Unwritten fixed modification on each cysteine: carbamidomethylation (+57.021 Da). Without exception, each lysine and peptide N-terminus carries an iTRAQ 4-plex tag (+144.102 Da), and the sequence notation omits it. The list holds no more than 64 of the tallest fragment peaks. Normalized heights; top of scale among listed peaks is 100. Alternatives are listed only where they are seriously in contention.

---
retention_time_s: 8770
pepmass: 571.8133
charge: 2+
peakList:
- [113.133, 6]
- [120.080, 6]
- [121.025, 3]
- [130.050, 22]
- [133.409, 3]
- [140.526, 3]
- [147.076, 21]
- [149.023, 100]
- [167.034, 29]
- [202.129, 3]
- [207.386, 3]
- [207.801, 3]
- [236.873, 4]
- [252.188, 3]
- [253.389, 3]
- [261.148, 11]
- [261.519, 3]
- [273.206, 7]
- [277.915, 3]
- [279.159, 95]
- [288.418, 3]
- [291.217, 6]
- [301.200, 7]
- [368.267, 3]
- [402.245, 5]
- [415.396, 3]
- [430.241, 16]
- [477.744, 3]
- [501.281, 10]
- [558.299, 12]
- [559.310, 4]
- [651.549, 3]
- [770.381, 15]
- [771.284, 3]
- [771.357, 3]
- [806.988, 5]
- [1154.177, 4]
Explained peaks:
ion	m/z
y1-NH3	130.050
y1	147.076
b1	202.129
a2	273.206
b2	301.200
a3	402.245
b3	430.241
b4	501.281
b5	558.299
b7	770.381
Putative peptide: GVEAGPDLLQ (confidence 99%)
Modified residues: only the fixed ones
Monoisotopic mass: 1141.6101 Da
Error: +1.7 ppm
Matched intensity: 27%
Backbone bonds with an ion: 7 of 9
Neutral mass: 1141.612 Da

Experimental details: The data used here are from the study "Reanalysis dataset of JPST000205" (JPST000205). The biological source of the sample is Homo sapiens. The sample: strain: HCT116; material: cells; health: colorectal cancer; itraq mix: metastatic clone (116, 117) vs non-metastatic parent clone (114, 115). Proteins were subjected to digestion with trypsin. Analysis was carried out on LTQ Orbitrap Velos.